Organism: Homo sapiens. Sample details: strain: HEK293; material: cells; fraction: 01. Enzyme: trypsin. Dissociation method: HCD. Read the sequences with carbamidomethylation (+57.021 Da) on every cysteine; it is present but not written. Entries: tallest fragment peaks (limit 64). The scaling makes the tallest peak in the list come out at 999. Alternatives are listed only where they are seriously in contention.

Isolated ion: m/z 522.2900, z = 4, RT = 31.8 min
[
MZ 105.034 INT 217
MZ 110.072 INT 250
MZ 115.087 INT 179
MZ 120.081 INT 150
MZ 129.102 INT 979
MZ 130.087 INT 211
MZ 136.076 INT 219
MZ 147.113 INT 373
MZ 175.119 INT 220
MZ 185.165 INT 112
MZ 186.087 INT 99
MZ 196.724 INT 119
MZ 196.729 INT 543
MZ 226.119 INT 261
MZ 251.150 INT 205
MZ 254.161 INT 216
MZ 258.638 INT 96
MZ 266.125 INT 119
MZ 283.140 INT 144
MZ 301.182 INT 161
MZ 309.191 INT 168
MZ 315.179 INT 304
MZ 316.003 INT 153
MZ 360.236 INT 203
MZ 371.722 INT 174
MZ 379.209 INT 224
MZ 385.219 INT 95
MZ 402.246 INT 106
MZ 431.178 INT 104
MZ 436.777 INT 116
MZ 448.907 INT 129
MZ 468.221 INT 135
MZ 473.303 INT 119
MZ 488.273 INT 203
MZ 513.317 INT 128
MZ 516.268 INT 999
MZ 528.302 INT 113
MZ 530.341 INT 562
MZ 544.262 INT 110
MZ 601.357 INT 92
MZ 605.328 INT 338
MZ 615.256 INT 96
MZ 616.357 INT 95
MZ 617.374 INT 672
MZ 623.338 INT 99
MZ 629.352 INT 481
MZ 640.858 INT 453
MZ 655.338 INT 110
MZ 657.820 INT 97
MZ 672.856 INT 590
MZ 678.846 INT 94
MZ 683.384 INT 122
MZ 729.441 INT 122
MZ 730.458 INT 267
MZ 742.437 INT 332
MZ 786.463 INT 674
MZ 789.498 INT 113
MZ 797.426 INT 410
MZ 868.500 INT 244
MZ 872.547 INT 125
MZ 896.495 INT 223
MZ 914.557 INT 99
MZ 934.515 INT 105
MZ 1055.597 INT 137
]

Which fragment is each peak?
110.072 -> imm. H; 129.102 -> y1-18; 130.087 -> y1-17; 147.113 -> y1; 186.087 -> internal QG; 226.119 -> internal PQ; 251.150 -> b2; 258.638 -> b4^2+; 266.125 -> internal HQ; 283.140 -> internal PQG; 309.191 -> y6^2+; 315.179 -> b5^2+; 360.236 -> y3; 371.722 -> b6^2+; 379.209 -> b3; 448.907 -> y13^3+; 468.221 -> internal PQGQG; 488.273 -> a4; 513.317 -> y5-17; 516.268 -> b4; 530.341 -> y5; 601.357 -> a5; 605.328 -> b11^2+; 615.256 -> internal PQGQGM[Oxidation]; 617.374 -> y6; 629.352 -> b5; 640.858 -> y13-64^2+; 672.856 -> y13^2+; 678.846 -> b12^2+; 730.458 -> y7; 742.437 -> b6; 934.515 -> y9; 1055.597 -> y11-64

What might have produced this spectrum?
IHQHILPQGQGM[Oxidation]LSGIGRK
Posterior probability: 99%

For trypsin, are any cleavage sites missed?
It contains 1, located after R18.

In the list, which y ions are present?
y1, y3, y5, y6, y7, y9 and y13.

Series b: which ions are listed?
b2, b3, b4, b5, b6, b11 and b12.

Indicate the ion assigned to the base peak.
The peak at m/z 516.268 is b4: the first 4 residues (IHQH), charge 1+.